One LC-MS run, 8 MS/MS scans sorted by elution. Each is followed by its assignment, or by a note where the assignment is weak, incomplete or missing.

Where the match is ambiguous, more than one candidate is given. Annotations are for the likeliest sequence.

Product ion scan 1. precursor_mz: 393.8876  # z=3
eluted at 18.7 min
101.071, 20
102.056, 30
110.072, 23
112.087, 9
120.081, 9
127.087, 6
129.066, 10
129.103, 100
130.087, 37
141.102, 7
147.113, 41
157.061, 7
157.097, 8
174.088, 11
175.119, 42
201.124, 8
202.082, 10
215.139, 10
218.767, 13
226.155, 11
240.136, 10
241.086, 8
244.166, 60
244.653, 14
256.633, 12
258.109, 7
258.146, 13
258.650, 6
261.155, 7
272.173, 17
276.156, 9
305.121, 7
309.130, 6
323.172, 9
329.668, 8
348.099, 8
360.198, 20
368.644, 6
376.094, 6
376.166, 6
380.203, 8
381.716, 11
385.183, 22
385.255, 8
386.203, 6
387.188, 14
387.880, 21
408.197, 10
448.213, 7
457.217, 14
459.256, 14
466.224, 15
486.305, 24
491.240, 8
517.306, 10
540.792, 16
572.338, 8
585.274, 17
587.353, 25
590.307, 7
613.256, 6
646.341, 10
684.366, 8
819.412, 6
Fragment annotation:
m/z 147.11: y1 +K
m/z 244.17: y2 +P
m/z 459.26: y4 +SQ
m/z 572.34: y5 +L
m/z 157.10: b1 +[Carbamidomethyl]-V
m/z 408.20: b3 +NH
m/z 130.09: y1-NH3
m/z 226.16: y2-H2O
m/z 590.31: b5-H2O
m/z 129.10: a1
m/z 380.20: a3
m/z 387.88: precursor-H2O+++
m/z 101.07: Q immonium
m/z 110.07: H immonium
Proposed peptides: {"[Carbamidomethyl]-VNHVTLSQPK": "40%", "VNH[Carbamidomethyl]VTLSQPK": "35%"}
The doubt is over which residue is modified.
Neutral mass: 1178.641 Da

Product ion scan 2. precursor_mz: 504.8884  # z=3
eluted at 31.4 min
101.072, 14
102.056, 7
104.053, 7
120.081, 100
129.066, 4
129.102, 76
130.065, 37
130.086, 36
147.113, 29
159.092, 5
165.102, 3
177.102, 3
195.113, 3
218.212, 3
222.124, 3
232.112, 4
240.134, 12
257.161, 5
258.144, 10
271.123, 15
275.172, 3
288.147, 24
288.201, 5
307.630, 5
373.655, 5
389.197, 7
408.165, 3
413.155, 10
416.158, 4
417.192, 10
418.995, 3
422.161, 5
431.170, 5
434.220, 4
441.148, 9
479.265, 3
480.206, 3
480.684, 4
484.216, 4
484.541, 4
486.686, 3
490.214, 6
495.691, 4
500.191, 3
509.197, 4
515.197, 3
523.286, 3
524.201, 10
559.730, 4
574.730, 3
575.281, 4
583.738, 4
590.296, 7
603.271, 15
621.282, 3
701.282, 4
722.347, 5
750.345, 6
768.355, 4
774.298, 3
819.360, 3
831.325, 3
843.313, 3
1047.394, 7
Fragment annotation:
m/z 147.11: y1 +K
m/z 275.17: y2 +Q
m/z 523.29: y4 +TF
m/z 288.15: b2 +MR
m/z 441.15: b3 +E[Cation:Al]
m/z 774.30: b5 +WF
m/z 431.17: b6++ +S
m/z 495.69: b7++ +E
m/z 129.10: y1-H2O
m/z 130.09: y1-NH3
m/z 257.16: y2-H2O
m/z 258.14: y2-NH3
m/z 722.35: y6-NH3
m/z 271.12: b2-NH3
m/z 843.31: b6-H2O
m/z 422.16: b6-H2O++
m/z 486.69: b7-H2O++
m/z 413.16: a3
m/z 101.07: Q immonium
m/z 102.06: E immonium
m/z 104.05: M immonium
m/z 120.08: F immonium
m/z 159.09: W immonium
Proposed peptides: {"MREWFSETFQK with an aluminium ion in place of three protons (+23.958 Da); the site is not settled": "90%"}
Neutral mass: 1511.643 Da

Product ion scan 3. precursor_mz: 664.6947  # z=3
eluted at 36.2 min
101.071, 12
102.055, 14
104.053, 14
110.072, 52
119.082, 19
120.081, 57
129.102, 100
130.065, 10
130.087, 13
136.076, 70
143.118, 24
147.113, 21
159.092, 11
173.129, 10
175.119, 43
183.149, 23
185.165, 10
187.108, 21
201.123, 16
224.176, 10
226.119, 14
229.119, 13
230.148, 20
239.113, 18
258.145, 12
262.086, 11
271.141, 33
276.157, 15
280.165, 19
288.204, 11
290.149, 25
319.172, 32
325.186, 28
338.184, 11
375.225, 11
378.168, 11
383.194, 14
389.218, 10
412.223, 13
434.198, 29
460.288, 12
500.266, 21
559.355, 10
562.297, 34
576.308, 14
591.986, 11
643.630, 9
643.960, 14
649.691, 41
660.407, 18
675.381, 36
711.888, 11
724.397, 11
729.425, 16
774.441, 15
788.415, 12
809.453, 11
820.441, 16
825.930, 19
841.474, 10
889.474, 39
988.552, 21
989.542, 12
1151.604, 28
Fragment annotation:
m/z 175.12: y1 +R
m/z 319.17: y3 +SG
m/z 434.20: y4 +D
m/z 562.30: y5 +K
m/z 675.38: y6 +L
m/z 774.44: y7 +V
m/z 889.47: y8 +D
m/z 988.55: y9 +V
m/z 1151.60: y10 +Y
m/z 576.31: y10++
m/z 711.89: y13++ +ATV
m/z 825.93: y15++ +DL
m/z 229.12: b3++ +VK[Glutaryl]D
m/z 841.47: b7
m/z 724.40: b6-H2O
m/z 378.17: int YVD
m/z 136.08: Y immonium
Proposed peptides: {"VK[Glutaryl]DLATVYVDVLKDSGR": "85%"}
PTMs: glutarylation on K2
Formula: C88H146N22O30
Precursor error: +2.4 ppm
Explained intensity: 32%
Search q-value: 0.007
Neutral mass: 1991.062 Da
Order taken from the database: V1-K2, A5-V7, S15-G16

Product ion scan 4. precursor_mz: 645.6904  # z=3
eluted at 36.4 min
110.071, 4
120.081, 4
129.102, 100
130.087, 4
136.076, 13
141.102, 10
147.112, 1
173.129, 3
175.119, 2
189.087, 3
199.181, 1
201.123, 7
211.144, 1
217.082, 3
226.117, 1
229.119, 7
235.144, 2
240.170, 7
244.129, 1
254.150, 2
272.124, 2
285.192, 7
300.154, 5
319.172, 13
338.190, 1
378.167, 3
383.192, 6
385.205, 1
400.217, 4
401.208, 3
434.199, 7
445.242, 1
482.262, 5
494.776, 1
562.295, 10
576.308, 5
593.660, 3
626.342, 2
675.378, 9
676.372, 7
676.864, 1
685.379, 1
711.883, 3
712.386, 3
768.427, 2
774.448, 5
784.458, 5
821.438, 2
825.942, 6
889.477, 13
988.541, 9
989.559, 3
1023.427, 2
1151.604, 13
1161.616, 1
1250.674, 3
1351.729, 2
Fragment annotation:
m/z 175.12: y1 +R
m/z 319.17: y3 +SG
m/z 434.20: y4 +D
m/z 562.30: y5 +K
m/z 675.38: y6 +L
m/z 338.19: y6++
m/z 774.45: y7 +V
m/z 889.48: y8 +D
m/z 445.24: y8++
m/z 988.54: y9 +V
m/z 494.78: y9++
m/z 1151.60: y10 +Y
m/z 576.31: y10++
m/z 1250.67: y11 +V
m/z 1351.73: y12 +T
m/z 676.37: y12++
m/z 711.88: y13++ +A
m/z 768.43: y14++ +L
m/z 825.94: y15++ +D
m/z 593.66: y16+++ +K
m/z 285.19: b2 +[Carbamidomethyl]-VK
m/z 400.22: b3 +D
m/z 784.46: b7
m/z 1161.62: b10 +YVD
m/z 383.19: b3-NH3
m/z 129.10: a1
m/z 173.13: int TV-CO
m/z 201.12: int TV
m/z 229.12: int DL
m/z 244.13: int KD
m/z 300.15: int DLA
m/z 378.17: int YVD
m/z 136.08: Y immonium
m/z 712.39: y13++ iso1
Proposed peptides: {"[Carbamidomethyl]-VKDLATVYVDVLKDSGR": "45%", "VK[Carbamidomethyl]DLATVYVDVLKDSGR": "25%"}
The doubt is over which residue is modified.
Neutral mass: 1934.049 Da

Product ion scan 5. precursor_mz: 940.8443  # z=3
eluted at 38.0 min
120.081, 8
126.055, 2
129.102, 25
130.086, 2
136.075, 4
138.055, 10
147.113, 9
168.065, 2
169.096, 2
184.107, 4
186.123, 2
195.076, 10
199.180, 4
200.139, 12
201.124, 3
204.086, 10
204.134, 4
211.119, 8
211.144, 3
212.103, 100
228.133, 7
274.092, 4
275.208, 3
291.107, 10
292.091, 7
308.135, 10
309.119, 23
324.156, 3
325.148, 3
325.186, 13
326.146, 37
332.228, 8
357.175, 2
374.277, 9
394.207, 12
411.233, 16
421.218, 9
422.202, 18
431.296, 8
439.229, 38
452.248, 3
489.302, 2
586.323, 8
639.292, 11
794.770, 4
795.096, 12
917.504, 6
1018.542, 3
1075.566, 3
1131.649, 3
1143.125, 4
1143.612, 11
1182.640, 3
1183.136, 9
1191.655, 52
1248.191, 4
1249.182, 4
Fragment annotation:
m/z 147.11: y1 +K
m/z 275.21: y2 +K
m/z 374.28: y3 +V
m/z 489.30: y4 +D
m/z 917.50: y8
m/z 1143.13: y20++
m/z 1191.66: y21++ +P
m/z 1248.19: y22++ +L
m/z 212.10: b2 +NP
m/z 326.15: b3 +N
m/z 439.23: b4 +L
m/z 129.10: y1-H2O
m/z 130.09: y1-NH3
m/z 1182.64: y21-H2O++
m/z 1183.14: y21-NH3++
m/z 195.08: b2-NH3
m/z 308.14: b3-H2O
m/z 309.12: b3-NH3
m/z 421.22: b4-H2O
m/z 422.20: b4-NH3
m/z 184.11: a2
m/z 411.23: a4
m/z 200.14: int NL-CO
m/z 201.12: int TV
m/z 211.14: int LP
m/z 228.13: int NL
m/z 324.16: int PPE
m/z 325.19: int PNL
Proposed peptides: {"NPNLPPETVDSLK[Carbamidomethyl]NILTSNNIDVKK": "15%", "NPNLPPE[Carbamidomethyl]TVDSLKNILTSNNIDVKK": "10%", "NPNLPPETVD[Carbamidomethyl]SLKNILTSNNIDVKK": "10%"}
The doubt is over which residue is modified.
Neutral mass: 2819.511 Da

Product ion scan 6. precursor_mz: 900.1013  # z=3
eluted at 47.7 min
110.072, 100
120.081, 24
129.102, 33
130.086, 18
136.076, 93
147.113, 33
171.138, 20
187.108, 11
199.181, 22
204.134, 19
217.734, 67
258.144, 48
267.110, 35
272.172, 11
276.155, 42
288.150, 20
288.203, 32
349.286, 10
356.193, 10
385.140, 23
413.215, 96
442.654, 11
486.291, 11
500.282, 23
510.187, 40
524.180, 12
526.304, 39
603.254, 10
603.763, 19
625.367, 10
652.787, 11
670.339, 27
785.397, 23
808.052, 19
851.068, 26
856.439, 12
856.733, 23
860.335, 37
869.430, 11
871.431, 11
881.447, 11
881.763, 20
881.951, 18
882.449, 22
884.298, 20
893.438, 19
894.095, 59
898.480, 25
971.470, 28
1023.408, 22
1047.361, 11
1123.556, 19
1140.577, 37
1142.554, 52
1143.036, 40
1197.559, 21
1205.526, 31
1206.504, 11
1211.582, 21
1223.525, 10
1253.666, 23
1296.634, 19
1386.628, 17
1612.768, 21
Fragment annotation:
m/z 147.11: y1 +K
m/z 276.16: y2 +E
m/z 413.22: y3 +H
m/z 526.30: y4 +L
m/z 625.37: y5 +V
m/z 785.40: y6 +C[Carbamidomethyl]
m/z 898.48: y7 +L
m/z 1140.58: y9 +NQ
m/z 1253.67: y10 +L
m/z 288.15: b2 +RM
m/z 385.14: b6++
m/z 884.30: b7 +D
m/z 442.65: b7++
m/z 1047.36: b8 +Y
m/z 524.18: b8++
m/z 129.10: y1-H2O
m/z 130.09: y1-NH3
m/z 258.14: y2-H2O
m/z 881.45: y7-NH3
m/z 1123.56: y9-NH3
m/z 1197.56: y20-NH3++
m/z 894.10: precursor-H2O+++
m/z 187.11: int SV
m/z 267.11: int HE
m/z 356.19: int LNQ
m/z 110.07: H immonium
m/z 136.08: Y immonium
Proposed peptides: {"RMPC[Carbamidomethyl]AEDYLSVVLNQLC[Carbamidomethyl]VLHEK and an aluminium ion in place of three protons (+23.958 Da), position not fixed by the fragments": "90%"}
Neutral mass: 2697.282 Da

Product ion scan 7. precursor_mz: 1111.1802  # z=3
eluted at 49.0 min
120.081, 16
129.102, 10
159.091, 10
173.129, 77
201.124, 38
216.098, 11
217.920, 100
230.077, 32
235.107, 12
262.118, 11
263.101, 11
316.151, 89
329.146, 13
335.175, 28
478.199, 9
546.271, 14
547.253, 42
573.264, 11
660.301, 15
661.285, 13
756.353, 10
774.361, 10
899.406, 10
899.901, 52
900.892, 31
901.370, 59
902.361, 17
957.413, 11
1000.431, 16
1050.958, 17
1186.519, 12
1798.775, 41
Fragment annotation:
m/z 335.18: y3 +GMK
m/z 547.25: y5 +PN[Deamidated]
m/z 901.37: y8 +GC[Carbamidomethyl]H
m/z 1000.43: y9 +V
m/z 1186.52: y10 +W
m/z 1798.78: y16
m/z 899.90: y16++
m/z 957.41: y17++ +D
m/z 201.12: b2 +SL
m/z 316.15: b3 +D
m/z 129.10: y1-H2O
m/z 660.30: b6-H2O
m/z 661.29: b6-NH3
m/z 774.36: b7-NH3
m/z 173.13: a2
m/z 216.10: int NT
m/z 230.08: int DN
m/z 235.11: int DF-CO
m/z 262.12: int FN
m/z 263.10: int DF
m/z 329.15: int VDN
m/z 120.08: F immonium
m/z 159.09: W immonium
Proposed peptides: {"SLDFNTLVDNISVDPETGDLWVGC[Carbamidomethyl]HPN[Deamidated]GMK": "85%"}
PTMs: carbamidomethylation on C24 and deamidation on N27
Formula: C144H219N37O50S2
Precursor error: +0.4 ppm
Explained intensity: 74%
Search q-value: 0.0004
Neutral mass: 3330.519 Da
Order taken from the database: S1-L2, F4-V13, P15-L20, G23-H25, P26-N27, G28-K30

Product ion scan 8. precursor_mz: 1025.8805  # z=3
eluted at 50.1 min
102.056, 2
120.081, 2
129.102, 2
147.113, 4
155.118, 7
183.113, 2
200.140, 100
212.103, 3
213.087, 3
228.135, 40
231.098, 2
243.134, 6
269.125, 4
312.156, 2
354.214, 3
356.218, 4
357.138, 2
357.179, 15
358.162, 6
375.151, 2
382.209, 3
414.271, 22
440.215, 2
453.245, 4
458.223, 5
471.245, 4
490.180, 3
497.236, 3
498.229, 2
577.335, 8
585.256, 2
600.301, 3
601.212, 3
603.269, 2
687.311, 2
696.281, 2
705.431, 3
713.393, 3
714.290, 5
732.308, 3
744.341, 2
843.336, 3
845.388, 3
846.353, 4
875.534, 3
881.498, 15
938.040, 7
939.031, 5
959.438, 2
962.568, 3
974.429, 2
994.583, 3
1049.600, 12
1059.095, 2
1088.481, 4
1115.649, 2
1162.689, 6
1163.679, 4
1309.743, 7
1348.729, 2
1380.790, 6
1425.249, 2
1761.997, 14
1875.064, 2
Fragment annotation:
m/z 147.11: y1 +K
m/z 414.27: y4 +PGI
m/z 577.34: y5 +Y
m/z 705.43: y6 +K
m/z 875.53: y8 +GL
m/z 962.57: y9 +S
m/z 1049.60: y10 +S
m/z 1162.69: y11 +I
m/z 1309.74: y12 +F
m/z 1380.79: y13 +A
m/z 1762.00: y17
m/z 881.50: y17++
m/z 1875.06: y18 +L
m/z 938.04: y18++
m/z 994.58: y19++ +I
m/z 1059.10: y20++ +E
m/z 1115.65: y21++ +L
m/z 228.14: b2 +[Carbamidomethyl]-GI
m/z 357.18: b3 +E
m/z 458.22: b4 +T
m/z 846.35: b8
m/z 959.44: b9 +L
m/z 1088.48: b10 +E
m/z 129.10: y1-H2O
m/z 440.22: b4-H2O
m/z 497.24: b5-H2O
m/z 200.14: a2
m/z 212.10: int PN
m/z 213.09: int ET-H2O
m/z 231.10: int ET
m/z 243.13: int IE
m/z 269.13: int PNG
m/z 356.22: int LEI
m/z 358.16: int EDL
m/z 375.15: int ETGS
m/z 382.21: int LPNG
m/z 453.25: int PNGLA
m/z 471.25: int DLEI
m/z 102.06: E immonium
m/z 120.08: F immonium
Proposed peptides: {"[Carbamidomethyl]-GIETGSEDLEILPNGLAFISSGLKYPGIK": "75%"}
Neutral mass: 3074.620 Da

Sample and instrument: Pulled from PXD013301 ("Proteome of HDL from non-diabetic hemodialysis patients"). The sample was taken from Homo sapiens. Conditions of this sample: material: HDL from plasma; clinical group: hemodialysis, non-diabetic. Proteins were cut into peptides with trypsin. Which instrument? Q Exactive.